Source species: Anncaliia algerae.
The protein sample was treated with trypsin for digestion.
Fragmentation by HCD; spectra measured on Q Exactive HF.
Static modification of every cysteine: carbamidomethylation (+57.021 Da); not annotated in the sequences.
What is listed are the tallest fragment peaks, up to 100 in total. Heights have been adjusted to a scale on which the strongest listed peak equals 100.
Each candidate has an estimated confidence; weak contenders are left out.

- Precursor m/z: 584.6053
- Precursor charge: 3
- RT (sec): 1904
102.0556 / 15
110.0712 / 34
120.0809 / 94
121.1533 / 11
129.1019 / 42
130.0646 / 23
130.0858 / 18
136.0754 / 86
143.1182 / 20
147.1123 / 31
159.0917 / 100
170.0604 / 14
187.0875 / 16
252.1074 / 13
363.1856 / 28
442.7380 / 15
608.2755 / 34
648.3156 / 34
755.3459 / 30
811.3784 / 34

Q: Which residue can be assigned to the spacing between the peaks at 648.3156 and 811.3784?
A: Gap 163.0628: tyrosine (Y), residue mass 163.0633.

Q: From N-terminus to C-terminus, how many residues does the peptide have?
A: Length: 14 residues.

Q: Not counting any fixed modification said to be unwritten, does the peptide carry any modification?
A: Nope.

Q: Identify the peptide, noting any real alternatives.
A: HNLNEFWYGIDSEK, 99%

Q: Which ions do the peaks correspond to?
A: immonium E (102.0556), immonium H (110.0712), immonium F (120.0809), y1-18 (129.1019), y1-17 (130.0858), immonium Y (136.0754), y1 (147.1123), immonium W (159.0917), b2 (252.1074), y3 (363.1856), b5 (608.2755), y6 (648.3156), b6 (755.3459), y7 (811.3784)

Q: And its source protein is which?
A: CCT-eta (H312_02070, A0A059F060), residues 448 to 461.